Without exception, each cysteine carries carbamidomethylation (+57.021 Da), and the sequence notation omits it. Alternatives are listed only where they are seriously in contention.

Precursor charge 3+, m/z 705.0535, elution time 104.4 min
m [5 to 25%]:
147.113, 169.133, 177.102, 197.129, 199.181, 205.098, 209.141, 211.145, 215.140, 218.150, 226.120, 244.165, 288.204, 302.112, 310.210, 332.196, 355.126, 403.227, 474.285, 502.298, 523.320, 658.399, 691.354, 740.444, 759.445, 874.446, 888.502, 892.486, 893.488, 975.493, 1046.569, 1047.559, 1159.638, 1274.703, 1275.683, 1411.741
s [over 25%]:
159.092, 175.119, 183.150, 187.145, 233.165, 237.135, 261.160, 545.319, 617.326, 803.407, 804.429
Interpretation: FLTLVGAHDLGTETLAWLR
P(correct): 99%
PTMs: none
Elemental formula: C98H153N25O27
Calculated mass: 2112.1368 Da
Backbone bonds with an ion: 11 of 18
Precursor neutral mass: 2112.139 Da
Marked peaks:
- 159.092: imm. W
- 175.119: y1+
- 233.165: a2+
- 261.160: b2+
- 288.204: y2+
- 474.285: y3+
- 545.319: y4+
- 658.399: y5+
- 759.445: y6+
- 888.502: y7+
- 1046.569: y9+
- 1159.638: y10+
- 1411.741: y12+

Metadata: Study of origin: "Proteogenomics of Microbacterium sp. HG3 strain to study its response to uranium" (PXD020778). The sample analysed here came from Microbacterium sp. Sample details: strain: HG3. For digestion, trypsin was used. Spectra from Q Exactive HF.